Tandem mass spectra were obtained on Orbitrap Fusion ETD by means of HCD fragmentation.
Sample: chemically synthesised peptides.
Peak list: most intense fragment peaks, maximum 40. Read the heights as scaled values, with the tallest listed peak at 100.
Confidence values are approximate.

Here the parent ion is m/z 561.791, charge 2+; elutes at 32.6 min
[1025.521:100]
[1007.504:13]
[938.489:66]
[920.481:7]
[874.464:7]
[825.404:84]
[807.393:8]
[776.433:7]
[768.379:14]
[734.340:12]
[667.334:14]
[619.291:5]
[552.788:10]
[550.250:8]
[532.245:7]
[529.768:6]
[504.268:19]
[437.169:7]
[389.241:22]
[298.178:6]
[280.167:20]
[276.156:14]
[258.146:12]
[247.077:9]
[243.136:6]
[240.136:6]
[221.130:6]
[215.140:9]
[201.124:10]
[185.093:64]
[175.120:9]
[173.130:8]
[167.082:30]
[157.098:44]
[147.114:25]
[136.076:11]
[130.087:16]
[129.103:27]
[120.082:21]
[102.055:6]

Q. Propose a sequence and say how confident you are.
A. {"PSLGTYDLEK": 0.99}

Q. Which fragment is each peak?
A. 102.055 [imm. E] | 129.103 [y1-H2O] | 130.087 [y1-NH3] | 136.076 [imm. Y] | 147.114 [y1] | 157.098 [a2] | 167.082 [b2-H2O] | 173.130 [SL-CO internal] | 185.093 [b2] | 201.124 [SL internal] | 215.140 [LE-CO internal] | 243.136 [LE internal] | 258.146 [y2-H2O] | 276.156 [y2] | 280.167 [b3-H2O] | 298.178 [b3] | 389.241 [y3] | 437.169 [GTYD internal] | 504.268 [y4] | 552.788 [precursor-H2O++] | 667.334 [y5] | 734.340 [b7] | 768.379 [y6] | 807.393 [y7-H2O] | 825.404 [y7] | 920.481 [y8-H2O] | 938.489 [y8] | 1007.504 [y9-H2O] | 1025.521 [y9]

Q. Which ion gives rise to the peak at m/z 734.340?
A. m/z 734.340 = b7; the first 7 residues (PSLGTYD), charge 1+.

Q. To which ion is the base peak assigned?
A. Ion: y9. m/z: 1025.521. Corresponds to the last 9 residues (SLGTYDLEK), charge 1+.